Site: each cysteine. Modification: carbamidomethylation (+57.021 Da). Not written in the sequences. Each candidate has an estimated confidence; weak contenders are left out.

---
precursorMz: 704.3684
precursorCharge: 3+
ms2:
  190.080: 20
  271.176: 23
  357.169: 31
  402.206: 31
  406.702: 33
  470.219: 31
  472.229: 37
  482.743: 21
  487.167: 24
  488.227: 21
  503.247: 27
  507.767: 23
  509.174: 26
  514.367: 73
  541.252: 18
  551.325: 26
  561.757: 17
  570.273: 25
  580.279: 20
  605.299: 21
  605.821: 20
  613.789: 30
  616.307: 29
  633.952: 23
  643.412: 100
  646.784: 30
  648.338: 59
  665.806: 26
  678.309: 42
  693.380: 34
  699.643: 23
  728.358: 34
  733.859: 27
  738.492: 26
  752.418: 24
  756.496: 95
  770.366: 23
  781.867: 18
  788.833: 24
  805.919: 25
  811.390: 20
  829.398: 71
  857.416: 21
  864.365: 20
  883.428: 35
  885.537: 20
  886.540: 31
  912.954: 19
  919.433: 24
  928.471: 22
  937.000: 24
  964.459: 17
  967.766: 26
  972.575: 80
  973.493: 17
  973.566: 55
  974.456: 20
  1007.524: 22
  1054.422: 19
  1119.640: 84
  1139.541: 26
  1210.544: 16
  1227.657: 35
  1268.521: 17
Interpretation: VDKEQQTYFSELEIIIR, probability 0.99
Mods: none; Elemental formula: C95H151N23O31; Theoretical neutral mass: 2110.0946 Da; Matched intensity: 42%; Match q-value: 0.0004; From protein: Fibrous sheath CABYR-binding protein (Fscb, A1EGX6); Position in protein: 177-193; Species: Mus musculus; Neutral mass: 2110.083 Da; Order not shown by the fragments: V1-Q6, I14-R17
Annotated peaks: y2-NH3 at 271.18 | b8-NH3 2+ at 488.23 | y4 at 514.37 | y9-H2O 2+ at 551.33 | b9-NH3 2+ at 561.76 | b9 2+ at 570.27 | b10 2+ at 613.79 | y5 at 643.41 | b11 2+ at 678.31 | b6 at 728.36 | y6-H2O at 738.49 | y6 at 756.50 | b7-H2O at 811.39 | b7 at 829.40 | y7 at 885.54 | y8 at 972.58 | b8-H2O at 974.46 | y9 at 1119.64 | b9 at 1139.54

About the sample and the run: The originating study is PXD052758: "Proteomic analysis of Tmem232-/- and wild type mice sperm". Species: Mus musculus. Proteolysis: trypsin. Run on timsTOF Pro. Where isotope peaks gave a fragment's charge, it was converted to its singly charged m/z.